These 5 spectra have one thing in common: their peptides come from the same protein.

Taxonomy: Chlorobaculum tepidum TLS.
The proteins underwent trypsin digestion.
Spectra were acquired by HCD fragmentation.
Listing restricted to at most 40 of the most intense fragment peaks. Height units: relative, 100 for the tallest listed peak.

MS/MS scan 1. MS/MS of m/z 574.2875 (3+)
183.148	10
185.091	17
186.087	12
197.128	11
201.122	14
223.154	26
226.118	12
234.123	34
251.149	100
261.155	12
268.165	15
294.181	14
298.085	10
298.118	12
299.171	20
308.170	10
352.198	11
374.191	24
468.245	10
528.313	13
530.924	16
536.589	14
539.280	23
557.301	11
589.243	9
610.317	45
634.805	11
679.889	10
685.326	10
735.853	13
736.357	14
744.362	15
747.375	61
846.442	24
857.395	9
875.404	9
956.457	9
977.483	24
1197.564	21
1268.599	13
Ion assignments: {"294.181": "y2 +FK", "468.245": "y4 +SS", "539.280": "y5 +A", "610.317": "y6 +A", "747.375": "y7 +H", "374.191": "y7^2", "846.442": "y8 +V", "977.483": "y9 +M", "1197.564": "y11 +GY", "1268.599": "y12 +A", "634.805": "y12^2", "685.326": "y13^2 +T", "735.853": "y14^2 +T", "536.589": "y15^3 +H", "251.149": "b2 +LH", "352.198": "b3 +T", "744.362": "b7", "875.404": "b8 +M", "857.395": "b8-18", "956.457": "b9-18", "223.154": "a2", "308.170": "internal VHA", "736.357": "y14^2 M+1"}
Likeliest peptide: LHTTAGYMVHAASSFK
Match probability: 99%

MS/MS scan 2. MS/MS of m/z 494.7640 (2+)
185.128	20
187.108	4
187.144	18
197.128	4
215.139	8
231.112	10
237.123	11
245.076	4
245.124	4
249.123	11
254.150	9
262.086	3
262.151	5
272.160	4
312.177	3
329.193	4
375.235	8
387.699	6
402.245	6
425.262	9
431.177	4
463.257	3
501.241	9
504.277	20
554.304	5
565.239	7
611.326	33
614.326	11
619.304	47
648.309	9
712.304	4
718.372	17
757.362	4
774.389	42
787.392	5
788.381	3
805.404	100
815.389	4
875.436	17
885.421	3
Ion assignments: {"312.177": "y2 +HR", "425.262": "y3 +L", "554.304": "y4 +E", "611.326": "y5 +G", "774.389": "y6 +Y", "387.699": "y6^2", "875.436": "y7 +T", "215.139": "b2 +LT", "757.362": "y6-17", "197.128": "b2-18", "187.144": "a2"}
Likeliest peptide: LTYGELHR
Match probability: 99%

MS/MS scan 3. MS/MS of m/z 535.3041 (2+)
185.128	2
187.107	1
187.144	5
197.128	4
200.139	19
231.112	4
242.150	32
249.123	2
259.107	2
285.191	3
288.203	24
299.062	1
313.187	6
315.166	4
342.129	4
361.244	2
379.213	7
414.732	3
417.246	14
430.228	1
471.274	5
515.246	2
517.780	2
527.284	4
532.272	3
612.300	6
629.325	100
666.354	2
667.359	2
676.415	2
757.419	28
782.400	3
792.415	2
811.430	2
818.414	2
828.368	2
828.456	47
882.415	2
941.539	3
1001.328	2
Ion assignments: {"288.203": "y2 +IR", "417.246": "y3 +E", "532.272": "y4 +D", "629.325": "y5 +P", "315.166": "y5^2", "757.419": "y6 +K", "379.213": "y6^2", "828.456": "y7 +A", "414.732": "y7^2", "941.539": "y8 +I", "471.274": "y8^2", "242.150": "b3 +GAI", "313.187": "b4 +A", "782.400": "b8", "515.246": "y4-17", "612.300": "y5-17", "811.430": "y7-17", "285.191": "a4", "185.128": "internal AI", "200.139": "internal AK", "342.129": "internal PDE"}
Likeliest peptide: GAIAKPDEIR
Match probability: 99%

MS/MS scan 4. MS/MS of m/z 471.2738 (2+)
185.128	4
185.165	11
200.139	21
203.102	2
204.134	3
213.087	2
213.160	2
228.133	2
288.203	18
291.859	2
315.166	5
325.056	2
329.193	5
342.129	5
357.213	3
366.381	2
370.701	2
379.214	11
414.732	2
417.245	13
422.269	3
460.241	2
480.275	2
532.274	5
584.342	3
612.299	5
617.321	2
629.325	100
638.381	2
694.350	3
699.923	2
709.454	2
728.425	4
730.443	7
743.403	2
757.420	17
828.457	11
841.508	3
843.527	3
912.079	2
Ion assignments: {"288.203": "y2 +IR", "417.245": "y3 +E", "532.274": "y4 +D", "629.325": "y5 +P", "315.166": "y5^2", "757.420": "y6 +K", "379.214": "y6^2", "828.457": "y7 +A", "414.732": "y7^2", "185.128": "b2 +IA", "612.299": "y5-17", "370.701": "y6-17^2", "200.139": "internal AK", "213.087": "internal PD", "342.129": "internal PDE"}
Likeliest peptide: IAKPDEIR
Match probability: 99%

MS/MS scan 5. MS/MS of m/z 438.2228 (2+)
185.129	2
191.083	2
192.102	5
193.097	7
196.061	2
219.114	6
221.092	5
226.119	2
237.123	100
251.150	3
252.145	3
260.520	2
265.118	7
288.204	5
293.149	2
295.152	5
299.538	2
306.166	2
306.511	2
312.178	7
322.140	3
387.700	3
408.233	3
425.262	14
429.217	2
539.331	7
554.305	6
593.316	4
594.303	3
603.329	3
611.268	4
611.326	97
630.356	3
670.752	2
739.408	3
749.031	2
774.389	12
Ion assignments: {"312.178": "y2 +HR", "425.262": "y3 +L", "554.305": "y4 +E", "611.326": "y5 +G", "306.166": "y5^2", "774.389": "y6 +Y", "387.700": "y6^2", "265.118": "b2 +TY", "322.140": "b3 +G", "295.152": "y2-17", "408.233": "y3-17", "593.316": "y5-18", "594.303": "y5-17", "237.123": "a2", "429.217": "precursor-18^2", "193.097": "internal YG-28", "221.092": "internal YG", "251.150": "internal LH"}
Likeliest peptide: TYGELHR
Match probability: 99%

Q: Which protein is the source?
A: Acetyl-coenzyme A synthetase (acsA, Q8KBY0).

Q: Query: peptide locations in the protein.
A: LTYGELHR (122-129), TYGELHR (123-129), LHTTAGYMVHAASSFK (287-302), GAIAKPDEIR (600-609), IAKPDEIR (602-609).

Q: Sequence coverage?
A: 34 of 659 residues, which is 5%.